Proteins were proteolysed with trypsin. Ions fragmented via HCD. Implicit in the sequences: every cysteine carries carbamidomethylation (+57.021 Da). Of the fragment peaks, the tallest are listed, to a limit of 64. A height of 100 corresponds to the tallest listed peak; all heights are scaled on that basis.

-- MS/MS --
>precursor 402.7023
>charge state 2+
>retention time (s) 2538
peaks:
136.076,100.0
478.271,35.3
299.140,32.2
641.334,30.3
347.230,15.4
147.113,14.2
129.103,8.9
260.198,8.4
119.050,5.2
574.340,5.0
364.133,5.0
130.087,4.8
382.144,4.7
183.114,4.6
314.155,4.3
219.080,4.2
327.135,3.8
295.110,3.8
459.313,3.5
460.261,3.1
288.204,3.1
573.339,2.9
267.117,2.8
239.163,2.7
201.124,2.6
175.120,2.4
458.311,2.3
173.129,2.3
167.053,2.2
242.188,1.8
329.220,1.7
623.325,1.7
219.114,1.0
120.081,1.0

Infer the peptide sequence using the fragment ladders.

Precursor (2+) at m/z 402.7023: neutral mass 803.390 Da.

y ladder from the C-terminus, baseline water + proton = 19.018:
y1 147.113: +128.095 = K
y2 260.198: +113.085 = L/I
y3 347.230: +87.032 = S
y4 478.271: +131.041 = M
y5 641.334: +163.063 = Y
What remains between the final y ion and the whole peptide (MH+)? 163.06 = Y

Match = YYMSLK, mass (calc.) = 803.389 Da. Note that the steps do not separate L from I.

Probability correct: 99%
Fragment annotation:
147.113 y(1)+
260.198 y(2)+
347.230 y(3)+
478.271 y(4)+
641.334 y(5)+
327.135 b(2)+
129.103 y(1)-H2O+
130.087 y(1)-NH3+
242.188 y(2)-H2O+
329.220 y(3)-H2O+
460.261 y(4)-H2O+
623.325 y(5)-H2O+
299.140 a(2)+
173.129 internal SL-CO
183.114 internal SL-H2O
201.124 internal SL
219.080 internal MS
267.117 internal YM-CO
295.110 internal YM
364.133 internal YMS-H2O
382.144 internal YMS
136.076 imm(Y)